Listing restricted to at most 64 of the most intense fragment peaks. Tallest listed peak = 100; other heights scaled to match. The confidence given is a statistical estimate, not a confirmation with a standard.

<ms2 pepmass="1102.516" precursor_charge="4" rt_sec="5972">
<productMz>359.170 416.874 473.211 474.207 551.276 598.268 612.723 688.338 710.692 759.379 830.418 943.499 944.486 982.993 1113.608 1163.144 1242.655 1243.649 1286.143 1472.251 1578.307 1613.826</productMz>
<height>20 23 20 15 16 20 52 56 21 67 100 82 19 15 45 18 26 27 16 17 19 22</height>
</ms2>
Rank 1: AAPFNNWMEGAM(ox)EDLQDM(ox)FIVHTIEEIEGLIAAHEQFK
Chance of being right: 0.20
Could also be: AAPFNNWM(ox)EGAMEDLQDM(ox)FIVHTIEEIEGLIAAHEQFK [0.20]; AAPFNNWM(ox)EGAM(ox)EDLQDMFIVHTIEEIEGLIAAHEQFK [0.20]
Measured neutral mass: 4406.035 Da
Assignments (top candidate):
* 551.276 = y4
* 688.338 = y5
* 759.379 = y6
* 830.418 = y7
* 943.499 = y8
* 1113.608 = y10
* 1242.655 = y11
* 1613.826 = y14
* 982.993 = y17++
* 598.268 = b6-NH3
* 359.170 = int(PFN)
* 473.211 = int(PFNN)
* 1243.649 = y11 isotope

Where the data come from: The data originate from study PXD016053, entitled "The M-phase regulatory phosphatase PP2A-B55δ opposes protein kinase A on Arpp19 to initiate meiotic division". The sample originates from Xenopus laevis. enzyme=trypsin. The spectra were recorded on Q Exactive Plus.